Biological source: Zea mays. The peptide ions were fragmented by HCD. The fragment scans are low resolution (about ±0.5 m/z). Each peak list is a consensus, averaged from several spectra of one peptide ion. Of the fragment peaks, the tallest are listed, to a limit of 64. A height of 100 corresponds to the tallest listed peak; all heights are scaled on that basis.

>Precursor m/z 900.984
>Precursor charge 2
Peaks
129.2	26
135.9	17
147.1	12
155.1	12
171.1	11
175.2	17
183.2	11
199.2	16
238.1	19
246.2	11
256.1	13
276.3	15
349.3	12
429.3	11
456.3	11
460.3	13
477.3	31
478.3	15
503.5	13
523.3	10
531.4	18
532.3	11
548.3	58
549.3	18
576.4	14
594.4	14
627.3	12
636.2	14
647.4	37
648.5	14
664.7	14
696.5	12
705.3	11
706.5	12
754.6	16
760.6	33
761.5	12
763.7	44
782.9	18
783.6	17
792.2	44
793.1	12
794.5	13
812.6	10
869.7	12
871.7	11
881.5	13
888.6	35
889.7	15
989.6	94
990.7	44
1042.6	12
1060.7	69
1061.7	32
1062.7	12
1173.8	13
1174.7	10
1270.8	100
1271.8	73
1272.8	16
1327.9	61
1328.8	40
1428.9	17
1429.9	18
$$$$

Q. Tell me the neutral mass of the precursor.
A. Using (m/z − 1.00728) × 2, the mass is 1799.953 Da.

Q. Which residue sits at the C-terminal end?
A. R, that is, arginine.

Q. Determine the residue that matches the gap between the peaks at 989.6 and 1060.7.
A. Delta = 71.1; match: alanine (A) (residue mass 71.0).

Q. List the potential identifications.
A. FAGPTGPLATQLVAGASSR (prob. 99%)

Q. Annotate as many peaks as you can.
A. 175.2 is y1, 276.3 is b3, 349.3 is y3, 456.3 is b5-H2O, 460.3 is y5-NH3, 477.3 is y5, 531.4 is b6, 548.3 is y6, 549.3 is y6 13C, 636.2 is y13²⁺, 647.4 is y7, 648.5 is y7 13C, 664.7 is y14²⁺, 754.6 is y16-H2O²⁺, 760.6 is y8, 761.5 is y8 13C, 763.7 is y16²⁺, 792.2 is y17²⁺, 794.5 is b9-H2O, 812.6 is b9, 888.6 is y9, 889.7 is y9 13C, 989.6 is y10, 990.7 is y10 13C, 1042.6 is y11-H2O, 1060.7 is y11, 1061.7 is y11 13C, 1173.8 is y12, 1174.7 is y12 13C, 1270.8 is y13, 1271.8 is y13 13C, 1327.9 is y14, 1328.8 is y14 13C, 1428.9 is y15, 1429.9 is y15 13C